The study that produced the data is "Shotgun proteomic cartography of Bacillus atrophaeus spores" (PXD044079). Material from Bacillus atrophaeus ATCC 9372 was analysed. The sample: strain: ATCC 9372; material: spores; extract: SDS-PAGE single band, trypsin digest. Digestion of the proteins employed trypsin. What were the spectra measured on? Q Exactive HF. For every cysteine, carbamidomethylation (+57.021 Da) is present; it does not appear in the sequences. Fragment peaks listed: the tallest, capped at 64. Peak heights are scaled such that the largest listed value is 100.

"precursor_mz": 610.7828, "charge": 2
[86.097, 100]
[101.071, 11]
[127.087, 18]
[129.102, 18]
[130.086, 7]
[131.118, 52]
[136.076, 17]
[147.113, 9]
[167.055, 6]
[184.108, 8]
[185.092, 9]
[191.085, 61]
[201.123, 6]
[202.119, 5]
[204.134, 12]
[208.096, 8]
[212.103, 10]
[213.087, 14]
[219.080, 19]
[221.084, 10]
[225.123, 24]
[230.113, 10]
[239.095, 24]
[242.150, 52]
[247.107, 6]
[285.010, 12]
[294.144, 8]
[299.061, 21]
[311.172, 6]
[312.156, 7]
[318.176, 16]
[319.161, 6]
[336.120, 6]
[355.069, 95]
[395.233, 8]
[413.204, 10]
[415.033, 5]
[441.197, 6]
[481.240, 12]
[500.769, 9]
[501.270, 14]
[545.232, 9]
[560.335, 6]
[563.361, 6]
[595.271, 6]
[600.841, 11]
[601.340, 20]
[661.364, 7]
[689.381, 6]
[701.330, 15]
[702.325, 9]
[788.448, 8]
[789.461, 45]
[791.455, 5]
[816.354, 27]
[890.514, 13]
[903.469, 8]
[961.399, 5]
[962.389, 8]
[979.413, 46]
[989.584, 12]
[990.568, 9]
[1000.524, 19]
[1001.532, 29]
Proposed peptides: {"LQYN[Deamidated]GYYNGK": "high"}
Formula: C56H77N13O18
Error: +0.1 ppm
Share of listed intensity explained: 35%
Bonds covered: 7 of 9
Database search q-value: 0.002
Protein: Spore cortex-lytic enzyme (BATR1942_09345, A0ABM5LYN7)
Residues: 51-60
Observed mass: 1219.551 Da
Residues the ladder does not order: L1-Q2, G5-Y6
Explained peaks:
147.113 y1 +K
204.134 y2 +G
318.176 y3 +N
481.240 y4 +Y
701.330 y6 +GY
816.354 y7 +N[Deamidated]
979.413 y8 +Y
242.150 b2 +LQ
129.102 y1-H2O
130.086 y1-NH3
962.389 y8-NH3
225.123 b2-NH3
336.120 internal-YN[Deamidated]G
86.097 Imm-L/I
101.071 Imm-Q
136.076 Imm-Y